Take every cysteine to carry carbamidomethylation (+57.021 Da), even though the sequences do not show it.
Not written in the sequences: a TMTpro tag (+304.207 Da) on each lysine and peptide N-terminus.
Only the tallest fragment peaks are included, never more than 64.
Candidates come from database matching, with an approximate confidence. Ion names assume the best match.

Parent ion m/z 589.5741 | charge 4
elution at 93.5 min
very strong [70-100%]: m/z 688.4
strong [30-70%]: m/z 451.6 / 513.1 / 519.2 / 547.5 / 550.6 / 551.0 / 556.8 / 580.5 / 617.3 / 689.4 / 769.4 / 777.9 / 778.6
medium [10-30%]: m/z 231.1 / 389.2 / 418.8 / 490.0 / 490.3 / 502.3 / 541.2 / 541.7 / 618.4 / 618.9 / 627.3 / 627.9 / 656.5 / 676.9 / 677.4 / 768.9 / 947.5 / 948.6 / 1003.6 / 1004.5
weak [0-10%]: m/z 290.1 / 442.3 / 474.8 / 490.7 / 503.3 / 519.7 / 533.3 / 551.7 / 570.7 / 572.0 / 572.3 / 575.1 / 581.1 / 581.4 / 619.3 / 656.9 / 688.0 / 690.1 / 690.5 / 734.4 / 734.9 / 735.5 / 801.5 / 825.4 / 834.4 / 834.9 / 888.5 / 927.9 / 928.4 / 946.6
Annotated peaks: 290.1 -> y2 +DR, 389.2 -> y3 +V, 617.3 -> y5 +DL, 688.4 -> y6 +A, 801.5 -> y7 +I, 888.5 -> y8 +S, 1003.6 -> y9 +D, 442.3 -> b1 +H, 627.3 -> b8²⁺, 676.9 -> b9²⁺ +V, 451.6 -> b9³⁺, 734.4 -> b10²⁺ +D, 490.3 -> b10³⁺, 777.9 -> b11²⁺ +S, 519.2 -> b11³⁺, 556.8 -> b12³⁺ +I, 580.5 -> b13³⁺ +A, 948.6 -> y17-H2O²⁺, 768.9 -> b11-H2O²⁺, 502.3 -> y4 or y9²⁺, 656.5 -> y12-H2O²⁺ or b15³⁺, 689.4 -> y6 isotope, 1004.5 -> y9 isotope
Peptide matches:
1. HPFRPSNIVDSIADLVDR 0.99
Formula: C98[13C]7H168N28[15N]2O31 | Share of listed intensity explained: 50% | Protein: Putative NagD-like phosphatase, Actinobacterial subfamily (KY5_2994c, A0A291Q8Q6) | Protein positions: 241-258 | Species: Streptomyces formicae

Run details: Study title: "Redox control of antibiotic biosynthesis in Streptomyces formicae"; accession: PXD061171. Species of origin: Streptomyces formicae. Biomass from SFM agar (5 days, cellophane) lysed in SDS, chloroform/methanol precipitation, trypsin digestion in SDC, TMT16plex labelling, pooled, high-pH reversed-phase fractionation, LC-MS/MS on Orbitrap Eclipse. The sample: material: whole-cell biomass; medium: SFM agar; time: 5 days growth. Proteins were digested with trypsin. Spectra were recorded on Orbitrap Eclipse using CID fragmentation. The fragment scans are low resolution (about ±0.5 m/z).